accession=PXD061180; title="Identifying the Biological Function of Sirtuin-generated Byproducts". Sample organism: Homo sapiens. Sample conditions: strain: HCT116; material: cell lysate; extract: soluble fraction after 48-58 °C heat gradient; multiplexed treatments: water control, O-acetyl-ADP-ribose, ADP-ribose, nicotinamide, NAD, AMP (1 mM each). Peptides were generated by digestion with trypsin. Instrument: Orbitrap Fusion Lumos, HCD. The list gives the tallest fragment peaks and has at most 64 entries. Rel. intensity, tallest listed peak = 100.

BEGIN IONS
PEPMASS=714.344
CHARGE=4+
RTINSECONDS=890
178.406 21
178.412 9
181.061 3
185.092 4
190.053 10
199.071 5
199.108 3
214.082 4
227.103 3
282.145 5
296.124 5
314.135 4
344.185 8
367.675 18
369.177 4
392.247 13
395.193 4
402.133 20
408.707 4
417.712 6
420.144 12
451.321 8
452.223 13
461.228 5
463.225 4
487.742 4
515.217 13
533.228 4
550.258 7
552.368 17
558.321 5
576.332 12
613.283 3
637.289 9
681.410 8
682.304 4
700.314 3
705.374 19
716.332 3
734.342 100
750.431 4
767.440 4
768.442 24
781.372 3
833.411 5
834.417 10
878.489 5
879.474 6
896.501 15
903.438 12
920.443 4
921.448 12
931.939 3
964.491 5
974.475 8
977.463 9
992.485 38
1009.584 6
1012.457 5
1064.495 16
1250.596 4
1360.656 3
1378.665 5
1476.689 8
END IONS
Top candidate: [TMTpro]-SPSEESAPTTSPESVSGSVPSSGSSGR
Match confidence: 0.99
Modified residues: a TMTpro tag on the N-terminus
Elemental formula: C109[13C]7H189N31[15N]2O50
Share of listed intensity explained: 58%
Taxon: Homo sapiens
Observed mass: 2853.347 Da
Assigned peaks: 185.092 -> PS internal; 199.108 -> PT internal; 227.103 -> PE internal; 296.124 -> PSE-H2O internal; 314.135 -> PSE internal; 367.675 -> y8 2+; 392.247 -> b1; 463.225 -> y5; 533.228 -> y6-NH3; 550.258 -> y6; 558.321 -> b3-H2O; 576.332 -> b3; 613.283 -> PTTSPE internal; 637.289 -> y7; 705.374 -> b4; 716.332 -> y8-H2O; 734.342 -> y8; 833.411 -> y9; 834.417 -> b5; 903.438 -> b6-H2O; 920.443 -> y10; 921.448 -> b6; 931.939 -> y20 2+; 964.491 -> a7; 974.475 -> b7-H2O; 977.463 -> y11; 992.485 -> b7; 1064.495 -> y12; 1250.596 -> y14; 1360.656 -> b11-H2O; 1378.665 -> b11; 1476.689 -> y16